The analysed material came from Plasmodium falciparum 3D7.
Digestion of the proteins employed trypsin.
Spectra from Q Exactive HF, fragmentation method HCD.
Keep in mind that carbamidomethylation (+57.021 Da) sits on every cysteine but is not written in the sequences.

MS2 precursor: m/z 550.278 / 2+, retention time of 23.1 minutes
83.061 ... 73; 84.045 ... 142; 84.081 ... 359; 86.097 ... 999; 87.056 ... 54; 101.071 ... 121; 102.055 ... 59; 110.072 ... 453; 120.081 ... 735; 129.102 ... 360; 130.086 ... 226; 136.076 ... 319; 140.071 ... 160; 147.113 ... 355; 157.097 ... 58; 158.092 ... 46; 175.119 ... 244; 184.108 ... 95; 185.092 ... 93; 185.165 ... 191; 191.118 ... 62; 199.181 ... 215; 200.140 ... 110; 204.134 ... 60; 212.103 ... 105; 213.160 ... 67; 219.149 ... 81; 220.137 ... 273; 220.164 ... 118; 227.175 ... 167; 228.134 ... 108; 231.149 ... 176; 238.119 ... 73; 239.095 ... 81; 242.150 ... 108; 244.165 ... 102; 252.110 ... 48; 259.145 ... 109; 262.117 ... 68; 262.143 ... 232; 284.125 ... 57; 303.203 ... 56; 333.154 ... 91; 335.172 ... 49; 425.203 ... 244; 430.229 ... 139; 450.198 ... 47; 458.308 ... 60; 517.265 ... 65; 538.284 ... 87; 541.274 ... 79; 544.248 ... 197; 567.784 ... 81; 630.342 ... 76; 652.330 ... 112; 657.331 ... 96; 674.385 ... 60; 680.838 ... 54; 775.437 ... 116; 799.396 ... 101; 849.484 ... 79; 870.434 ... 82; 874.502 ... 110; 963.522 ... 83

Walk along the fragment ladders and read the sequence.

The uncharged mass of the precursor at m/z 550.278 (2+) is 1098.541 Da.

y ions read from the C-terminal end; the starting point is water plus a proton (19.018):
y1 147.113: +128.095 = K
y2 262.143: +115.030 = D
y3 425.203: +163.060 = Y
y4 538.284: +113.081 = L/I
y5 652.330: +114.046 = N
y6 799.396: +147.066 = F
y7 870.434: +71.038 = A
What remains between the final y ion and the whole peptide (MH+)? 229.11 = a gap that could be Q + T

From these steps alone: [229.11 Da]AFNLYDK. L = Leu or Ile.

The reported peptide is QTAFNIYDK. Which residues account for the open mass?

229.11 = QT (calculated 229.106)
Whole peptide: calculated 1098.535 Da, measured 1098.541.

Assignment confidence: confident, 99%
Ion assignments: y1 (147.113), y2 (262.143), y3 (425.203), y4 (538.284), y5 (652.330), y6 (799.396), y7 (870.434), y1-H2O (129.102), y1-NH3 (130.086), b2-H2O (212.103), b3-NH3 (284.125), b5-H2O (544.248), b6-H2O (657.331), a1 (101.071), parent-H2O++ (541.274), internal NI-CO (200.140), internal NI (228.134), internal FN (262.117), internal AFN (333.154), immonium Q-NH3 (84.045), immonium K-NH3 (84.081), immonium L/I (86.097), immonium N (87.056), immonium F (120.081), immonium Y (136.076)